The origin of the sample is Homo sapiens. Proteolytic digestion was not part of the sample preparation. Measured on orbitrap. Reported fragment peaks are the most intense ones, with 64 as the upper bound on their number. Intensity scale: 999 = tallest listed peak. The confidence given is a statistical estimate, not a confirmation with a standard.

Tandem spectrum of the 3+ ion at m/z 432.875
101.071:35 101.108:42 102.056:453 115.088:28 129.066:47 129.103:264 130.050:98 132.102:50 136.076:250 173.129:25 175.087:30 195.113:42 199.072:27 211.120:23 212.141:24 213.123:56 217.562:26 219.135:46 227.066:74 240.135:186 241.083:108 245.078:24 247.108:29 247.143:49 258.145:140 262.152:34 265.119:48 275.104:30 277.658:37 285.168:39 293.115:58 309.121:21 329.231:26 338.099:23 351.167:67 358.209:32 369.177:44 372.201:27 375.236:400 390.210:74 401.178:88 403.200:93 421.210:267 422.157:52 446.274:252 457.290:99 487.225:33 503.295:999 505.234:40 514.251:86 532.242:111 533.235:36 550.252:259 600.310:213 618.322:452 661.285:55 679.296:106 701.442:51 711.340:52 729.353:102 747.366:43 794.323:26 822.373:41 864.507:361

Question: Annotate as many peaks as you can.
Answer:
  132.102 y1+ +I
  219.135 y2+ +S
  375.236 y3+ +R
  446.274 y4+ +A
  503.295 y5+ +G
  618.322 y6+ +D
  747.366 y7+ +E
  258.145 b2+ +KE
  421.210 b3+ +Y
  550.252 b4+ +E
  679.296 b5+ +E
  794.323 b6+ +D
  358.209 y3-NH3+
  600.310 y6-H2O+
  729.353 y7-H2O+
  240.135 b2-H2O+
  403.200 b3-H2O+
  532.242 b4-H2O+
  661.285 b5-H2O+
  101.108 a1+
  101.071 internal GA-CO
  129.066 internal GA
  227.066 internal ED-H2O
  245.078 internal ED
  265.119 internal EY-CO
  275.104 internal EY-H2O
  285.168 internal GAR
  293.115 internal EY
  372.201 internal GARS
  422.157 internal EYE
  102.056 Imm-E
  136.076 Imm-Y

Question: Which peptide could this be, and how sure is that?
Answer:
1) KEYEEDGARSI (98%)

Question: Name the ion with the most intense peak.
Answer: What appears at m/z 503.295 is y5+, namely the last 5 residues (GARSI), charge 1+.

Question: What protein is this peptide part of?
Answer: Alpha-centractin (ACTR1A, P61163), residues 361 to 371.

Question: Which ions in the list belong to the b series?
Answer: b2, b3, b4, b5 and b6.

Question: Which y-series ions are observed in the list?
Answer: y1, y2, y3, y4, y5, y6 and y7.